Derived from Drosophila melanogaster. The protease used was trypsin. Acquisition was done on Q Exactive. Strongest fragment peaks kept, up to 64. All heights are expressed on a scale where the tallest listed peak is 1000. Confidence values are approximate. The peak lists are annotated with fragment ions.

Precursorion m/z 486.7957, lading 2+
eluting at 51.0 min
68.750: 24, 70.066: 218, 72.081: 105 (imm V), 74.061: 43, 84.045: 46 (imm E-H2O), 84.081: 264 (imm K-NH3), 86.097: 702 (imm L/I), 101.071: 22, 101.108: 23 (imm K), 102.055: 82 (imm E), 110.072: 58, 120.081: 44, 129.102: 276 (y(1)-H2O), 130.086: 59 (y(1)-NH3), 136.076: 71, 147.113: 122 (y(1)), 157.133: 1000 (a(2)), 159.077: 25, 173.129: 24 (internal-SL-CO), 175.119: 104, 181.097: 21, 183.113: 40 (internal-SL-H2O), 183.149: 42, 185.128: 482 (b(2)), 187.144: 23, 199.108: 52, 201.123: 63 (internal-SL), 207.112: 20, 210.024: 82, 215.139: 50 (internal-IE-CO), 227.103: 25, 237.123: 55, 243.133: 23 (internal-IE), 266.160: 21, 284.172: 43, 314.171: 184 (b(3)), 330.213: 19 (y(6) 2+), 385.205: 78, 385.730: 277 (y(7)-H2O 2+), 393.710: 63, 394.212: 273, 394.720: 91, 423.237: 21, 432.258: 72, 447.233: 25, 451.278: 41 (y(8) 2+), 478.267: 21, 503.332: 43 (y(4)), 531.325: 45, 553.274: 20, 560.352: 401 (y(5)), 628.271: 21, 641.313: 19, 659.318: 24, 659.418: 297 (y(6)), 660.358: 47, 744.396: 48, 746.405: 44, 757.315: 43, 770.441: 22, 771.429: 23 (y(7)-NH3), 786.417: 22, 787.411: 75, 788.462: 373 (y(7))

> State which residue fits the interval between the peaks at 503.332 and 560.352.
Gap 57.020: glycine (G), residue mass 57.021.

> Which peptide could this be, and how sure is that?
* AIEVGSLRK [99%]

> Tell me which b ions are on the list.
b2 and b3.

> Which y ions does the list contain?
y1, y4, y5, y6, y7 and y8.

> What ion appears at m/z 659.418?
The peak at m/z 659.418 is assigned to y(6), which represents the last 6 residues (VGSLRK), charge 1+.